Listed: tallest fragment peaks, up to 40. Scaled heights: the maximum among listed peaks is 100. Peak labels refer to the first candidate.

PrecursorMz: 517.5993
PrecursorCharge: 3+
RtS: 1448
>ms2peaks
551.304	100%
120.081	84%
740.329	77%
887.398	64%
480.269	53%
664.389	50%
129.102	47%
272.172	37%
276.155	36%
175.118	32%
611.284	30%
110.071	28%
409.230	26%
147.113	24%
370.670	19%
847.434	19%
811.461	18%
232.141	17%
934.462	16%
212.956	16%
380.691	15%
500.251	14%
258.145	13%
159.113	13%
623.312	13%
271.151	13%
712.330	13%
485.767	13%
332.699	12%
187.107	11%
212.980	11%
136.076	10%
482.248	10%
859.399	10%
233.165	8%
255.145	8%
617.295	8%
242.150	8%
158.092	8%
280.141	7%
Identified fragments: 175.118 y1 +R, 272.172 y2 +P, 409.230 y3 +H, 480.269 y4 +A, 551.304 y5 +A, 276.155 y5(2+), 664.389 y6 +L, 332.699 y6(2+), 811.461 y7 +F, 271.151 b2 +NR, 482.248 b4 +PN, 611.284 b5 +E, 740.329 b6 +E, 370.670 b6(2+), 887.398 b7 +F, 158.092 y1-NH3, 255.145 y2-NH3, 280.141 int. AAH, 110.071 immonium H, 120.081 immonium F
Proposed peptide: NRPNEEFLAAHPR [0.99]
Modifications: none; Precursor mass error: +0.7 ppm; Bond coverage: 10 of 12; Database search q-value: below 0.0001; Protein: Tubulin-specific chaperone E (TBCE, Q32KS0); Position in protein: 406-418; Taxon: Bos taurus; Precursor neutral mass: 1549.776 Da; Residues whose order the peaks leave open: N1-R2, P3-N4

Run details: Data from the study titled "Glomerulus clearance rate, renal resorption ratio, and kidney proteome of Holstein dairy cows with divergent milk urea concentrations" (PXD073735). The biological source of the sample is Bos taurus. The sample: strain: German Holstein; material: kidney cortex and medulla; medium: total mixed ration, 15% crude protein. Proteins were proteolysed with trypsin. MS instrument: Q Exactive HF.